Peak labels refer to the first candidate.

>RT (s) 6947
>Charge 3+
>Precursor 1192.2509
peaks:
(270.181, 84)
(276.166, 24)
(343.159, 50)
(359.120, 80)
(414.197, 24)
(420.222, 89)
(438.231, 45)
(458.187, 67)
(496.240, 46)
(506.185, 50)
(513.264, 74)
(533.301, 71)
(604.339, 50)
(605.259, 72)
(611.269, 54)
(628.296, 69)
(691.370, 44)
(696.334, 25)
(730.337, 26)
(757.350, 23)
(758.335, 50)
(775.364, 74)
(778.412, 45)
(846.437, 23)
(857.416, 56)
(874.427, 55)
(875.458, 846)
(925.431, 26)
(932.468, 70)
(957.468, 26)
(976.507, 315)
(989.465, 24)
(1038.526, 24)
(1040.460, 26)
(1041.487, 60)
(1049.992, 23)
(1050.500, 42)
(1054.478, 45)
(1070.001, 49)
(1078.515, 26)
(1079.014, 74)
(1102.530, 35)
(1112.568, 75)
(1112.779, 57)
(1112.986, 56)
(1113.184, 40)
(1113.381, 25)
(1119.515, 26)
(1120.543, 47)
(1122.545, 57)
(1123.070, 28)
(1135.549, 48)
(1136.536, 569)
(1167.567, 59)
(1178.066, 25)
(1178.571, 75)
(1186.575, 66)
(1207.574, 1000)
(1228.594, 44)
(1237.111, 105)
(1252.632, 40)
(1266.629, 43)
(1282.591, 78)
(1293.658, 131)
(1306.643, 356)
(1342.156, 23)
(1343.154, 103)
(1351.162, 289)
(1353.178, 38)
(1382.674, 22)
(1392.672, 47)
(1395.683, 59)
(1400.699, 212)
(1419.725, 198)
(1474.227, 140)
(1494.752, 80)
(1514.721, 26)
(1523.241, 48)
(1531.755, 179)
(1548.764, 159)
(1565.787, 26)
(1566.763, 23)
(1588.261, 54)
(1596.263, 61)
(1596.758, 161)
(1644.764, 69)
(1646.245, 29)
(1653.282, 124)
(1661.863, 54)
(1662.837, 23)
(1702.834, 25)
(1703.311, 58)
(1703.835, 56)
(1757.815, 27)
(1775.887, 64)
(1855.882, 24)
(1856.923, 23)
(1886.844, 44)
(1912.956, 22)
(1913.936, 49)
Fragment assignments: y2 +TR = 276.166, y4 +GS = 420.222, y5 +L = 533.301, y6 +A = 604.339, y7 +S = 691.370, y8 +S = 778.412, y9 +P = 875.458, y9 2+ = 438.231, y10 +T = 976.507, y11 +C[Carbamidomethyl] = 1136.536, y12 +A = 1207.574, y13 +V = 1306.643, y14 +L = 1419.725, y15 +E = 1548.764, y16 +L = 1661.863, y17 +N = 1775.887, y18 +H = 1912.956, y21 2+ +ETT = 1122.545, y22 2+ +Q = 1186.575, y23 2+ +T = 1237.111, y24 2+ +L = 1293.658, y25 2+ +D = 1351.162, y26 2+ +V = 1400.699, y27 2+ +F = 1474.227, y28 2+ +D = 1531.755, y29 2+ +E = 1596.263, y30 2+ +N = 1653.282, y31 2+ +V = 1702.834, y31 3+ = 1135.549, b3 +GIV = 270.181, b5 +NE = 513.264, b6 +D = 628.296, b7 +F = 775.364, b8 +V = 874.427, b9 +D = 989.465, b10 +L = 1102.530, b19 2+ = 1078.515, y11-NH3 = 1119.515, y22-NH3 2+ = 1178.066, y23-NH3 2+ = 1228.594, y28-NH3 2+ = 1523.241, b5-NH3 = 496.240, b6-NH3 = 611.269, b7-H2O = 757.350, b7-NH3 = 758.335, b8-NH3 = 857.416, b15-H2O = 1644.764, b19-NH3 2+ = 1070.001, b24-NH3 2+ = 1342.156, a8 = 846.437, VNE internal = 343.159, NED internal = 359.120, VNED internal = 458.187, NEDF internal = 506.185, y29 2+ iso1 = 1596.758
Sequence: GIVNEDFVDLTQETTHNLELVAC[Carbamidomethyl]TPSSALGSTR
Probability: 0.99
PTMs: carbamidomethylation on C23; Molecular formula: C151H244N42O56S; Calculated mass: 3573.7257 Da; Mass error: +1.4 ppm; Backbone bonds with an ion: 27 of 32; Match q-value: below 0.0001; Residues the ladder does not order: G1-I2, E13-T15, G30-S31, T32-R33

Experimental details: The analysed material came from Methylocystis hydrogenophila. The sample: strain: SC2; material: cells. Digestion of the proteins employed trypsin. Mass spectrometer: Q Exactive.